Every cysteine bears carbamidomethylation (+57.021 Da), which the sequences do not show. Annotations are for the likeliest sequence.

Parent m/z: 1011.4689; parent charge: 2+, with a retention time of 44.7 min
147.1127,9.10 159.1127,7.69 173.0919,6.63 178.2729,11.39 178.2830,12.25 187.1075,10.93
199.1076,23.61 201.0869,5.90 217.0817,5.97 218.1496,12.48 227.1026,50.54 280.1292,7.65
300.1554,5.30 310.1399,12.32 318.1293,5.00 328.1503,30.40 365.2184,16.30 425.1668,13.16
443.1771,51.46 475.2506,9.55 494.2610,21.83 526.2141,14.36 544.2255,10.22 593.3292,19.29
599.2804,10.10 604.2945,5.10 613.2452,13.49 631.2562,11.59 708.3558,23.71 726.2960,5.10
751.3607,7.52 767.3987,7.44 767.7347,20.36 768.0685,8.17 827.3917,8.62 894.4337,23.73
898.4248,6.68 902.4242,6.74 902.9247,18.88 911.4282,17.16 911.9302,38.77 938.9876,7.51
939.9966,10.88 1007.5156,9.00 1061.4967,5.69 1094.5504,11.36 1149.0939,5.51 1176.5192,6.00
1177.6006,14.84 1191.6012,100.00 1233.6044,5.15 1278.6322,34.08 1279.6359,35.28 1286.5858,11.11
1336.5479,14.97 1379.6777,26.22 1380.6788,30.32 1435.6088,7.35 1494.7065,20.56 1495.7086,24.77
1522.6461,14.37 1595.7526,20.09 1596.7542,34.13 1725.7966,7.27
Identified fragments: 147.1127 -> y(1), 218.1496 -> y(2), 365.2184 -> y(3), 494.2610 -> y(4), 593.3292 -> y(5), 708.3558 -> y(6), 894.4337 -> y(7), 1007.5156 -> y(8), 1094.5504 -> y(9), 1191.6012 -> y(10), 1278.6322 -> y(11), 1379.6777 -> y(12), 1494.7065 -> y(13), 1595.7526 -> y(14), 911.4282 -> y(16)++, 201.0869 -> b(2), 902.4242 -> y(16)-H2O++, 280.1292 -> b(3)-H2O, 726.2960 -> b(7)-H2O, 173.0919 -> a(2), 310.1399 -> int. PET-H2O, 318.1293 -> int. TDT, 328.1503 -> int. PET, 443.1771 -> int. PETD, 544.2255 -> int. PETDT, 599.2804 -> int. PSLWD, 631.2562 -> int. PETDTS, 1279.6359 -> y(11) isotope, 1380.6788 -> y(12) isotope, 1495.7086 -> y(13) isotope, 1596.7542 -> y(14) isotope
ID: EAPETDTSPSLWDVEFAK
Estimated probability: 0.99
Calculated monoisotopic mass: 2020.9266 Da
Explained intensity: 61%
Bonds covered: 15 of 17
Protein match: Small ribosomal subunit protein mS31 (MRPS31, Q92665)
Residues: 267-284
Residues whose order the peaks leave open: E1-A2, P3-E4

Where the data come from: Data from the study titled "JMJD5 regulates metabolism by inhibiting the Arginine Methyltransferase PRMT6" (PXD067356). Organisms in this study: Homo sapiens and Mus musculus. The sample: genotype: JMJD5 catalytically dead mutant. Protease: trypsin. Fragmentation was carried out by HCD, with Orbitrap Fusion Lumos as the instrument.